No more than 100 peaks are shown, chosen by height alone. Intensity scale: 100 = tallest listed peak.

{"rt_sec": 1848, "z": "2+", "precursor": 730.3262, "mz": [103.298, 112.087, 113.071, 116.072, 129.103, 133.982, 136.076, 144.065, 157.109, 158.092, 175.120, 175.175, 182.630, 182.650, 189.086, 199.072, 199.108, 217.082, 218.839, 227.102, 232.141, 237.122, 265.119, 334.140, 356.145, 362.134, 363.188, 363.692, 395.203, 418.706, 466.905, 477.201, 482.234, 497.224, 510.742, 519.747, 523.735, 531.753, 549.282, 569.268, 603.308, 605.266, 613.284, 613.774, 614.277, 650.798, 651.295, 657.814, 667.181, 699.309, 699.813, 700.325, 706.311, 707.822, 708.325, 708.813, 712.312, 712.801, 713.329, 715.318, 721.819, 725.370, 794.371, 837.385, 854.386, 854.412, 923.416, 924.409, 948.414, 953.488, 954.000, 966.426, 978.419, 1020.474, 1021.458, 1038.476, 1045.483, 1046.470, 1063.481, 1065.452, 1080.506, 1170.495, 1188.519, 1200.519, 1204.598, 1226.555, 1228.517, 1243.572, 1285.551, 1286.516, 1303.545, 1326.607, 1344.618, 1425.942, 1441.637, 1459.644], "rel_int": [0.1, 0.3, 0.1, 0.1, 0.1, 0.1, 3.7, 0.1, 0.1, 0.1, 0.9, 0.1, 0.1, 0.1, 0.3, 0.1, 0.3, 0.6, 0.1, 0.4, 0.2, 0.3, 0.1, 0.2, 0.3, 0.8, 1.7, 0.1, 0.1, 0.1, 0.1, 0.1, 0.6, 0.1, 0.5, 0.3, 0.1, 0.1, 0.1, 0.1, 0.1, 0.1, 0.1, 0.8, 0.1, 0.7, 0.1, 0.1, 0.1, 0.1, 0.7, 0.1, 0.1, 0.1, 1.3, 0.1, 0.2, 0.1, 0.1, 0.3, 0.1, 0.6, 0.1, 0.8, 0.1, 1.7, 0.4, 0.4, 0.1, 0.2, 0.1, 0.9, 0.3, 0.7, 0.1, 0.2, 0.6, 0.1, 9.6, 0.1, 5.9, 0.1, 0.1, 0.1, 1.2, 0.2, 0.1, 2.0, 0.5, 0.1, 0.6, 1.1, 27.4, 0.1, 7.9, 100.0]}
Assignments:
175.120  y(1)
232.141  y(2)
395.203  y(3)
482.234  y(4)
725.370  y(6)
363.188  y(6)(2+)
854.412  y(7)
1080.506  y(9)
1243.572  y(10)
1344.618  y(11)
217.082  b(2)
477.201  b(4)
978.419  b(8)
1065.452  b(9)
1228.517  b(10)
157.109  y(1)-H2O
158.092  y(1)-NH3
837.385  y(7)-NH3
418.706  y(7)-H2O(2+)
966.426  y(8)-NH3
1063.481  y(9)-NH3
531.753  y(9)-H2O(2+)
1226.555  y(10)-NH3
613.284  y(10)-H2O(2+)
613.774  y(10)-NH3(2+)
1326.607  y(11)-H2O
199.072  b(2)-H2O
362.134  b(3)-H2O
189.086  a(2)
1200.519  a(10)
721.819  prec-NH3(2+)
1459.644  prec
356.145  internal PEE
112.087  R-NH3 immonium
136.076  Y immonium
363.692  y(6)(2+) isotope
614.277  y(10)-NH3(2+) isotope
Likeliest peptide: DTYPEESRSYGR
How sure: very likely, 90%
Monoisotopic mass: 1458.6375 Da
Precursor mass error: +0.2 ppm
From protein: Zinc finger CCCH domain-containing protein 13 (ZC3H13, Q5T200)
Observed mass: 1458.638 Da
Order not shown by the fragments: S7-R8

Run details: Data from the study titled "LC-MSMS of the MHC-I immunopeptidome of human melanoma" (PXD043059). Taxonomy: Homo sapiens. Sample details: extract: MHC class I immunoprecipitated peptides. The peptides went into the measurement without being digested by a protease. Data acquired on orbitrap.